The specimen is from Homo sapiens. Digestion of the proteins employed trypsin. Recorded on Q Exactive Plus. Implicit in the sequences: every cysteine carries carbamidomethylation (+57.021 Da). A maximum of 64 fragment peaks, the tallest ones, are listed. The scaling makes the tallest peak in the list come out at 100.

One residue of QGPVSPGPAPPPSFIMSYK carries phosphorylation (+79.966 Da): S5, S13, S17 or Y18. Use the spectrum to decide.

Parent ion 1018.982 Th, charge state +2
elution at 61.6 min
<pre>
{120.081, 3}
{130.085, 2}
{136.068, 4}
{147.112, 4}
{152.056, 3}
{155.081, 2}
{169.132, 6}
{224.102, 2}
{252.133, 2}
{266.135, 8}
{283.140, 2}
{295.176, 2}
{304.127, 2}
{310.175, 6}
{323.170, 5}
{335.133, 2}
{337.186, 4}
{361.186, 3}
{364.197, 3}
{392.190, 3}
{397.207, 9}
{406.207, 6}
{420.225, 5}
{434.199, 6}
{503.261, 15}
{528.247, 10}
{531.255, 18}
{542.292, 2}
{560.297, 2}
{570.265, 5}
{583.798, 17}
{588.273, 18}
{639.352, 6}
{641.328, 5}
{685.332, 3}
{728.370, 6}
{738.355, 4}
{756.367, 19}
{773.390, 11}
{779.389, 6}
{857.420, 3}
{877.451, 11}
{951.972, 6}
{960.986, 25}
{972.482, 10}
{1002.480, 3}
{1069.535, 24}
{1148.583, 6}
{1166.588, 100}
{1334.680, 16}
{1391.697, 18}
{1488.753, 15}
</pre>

It is on S5, making the peptide QGPVS(ph)PGPAPPPSFIMSYK. The ion evidence from y9 at 1069.535, y10 at 1166.588 and y13 at 1391.697 matches a modified S5 and not a modification on S13. The ions y9 at 1069.535, y10 at 1166.588 and y13 at 1391.697 fit S5 and not S17. Ion evidence (y9 at 1069.535, y10 at 1166.588 and y13 at 1391.697) fits S5, not Y18.

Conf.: 99%
Peak assignments: y1 +K (147.112) | y2 +Y (310.175) | y3 +S (397.207) | y4 +M (528.247) | y5 +I (641.328) | y8 +PSF (972.482) | y9 +P (1069.535) | y10 +P (1166.588) | y10++ (583.798) | y12 +PA (1334.680) | y13 +G (1391.697) | y14 +P (1488.753) | b3 +QGP (283.140) | y1-NH3 (130.085) | y7-H2O (857.420) | y10-H2O (1148.583) | y15-H3PO4++ (779.389) | y17-H3PO4++ (877.451) | b4-H2O (364.197) | b9-H3PO4 (773.390) | int. GP (155.081) | int. PGP (252.133) | int. PGPA (323.170) | int. PGPAP (420.225) | int. PPSFI (542.292) | int. PPPSFI (639.352) | imm. F (120.081)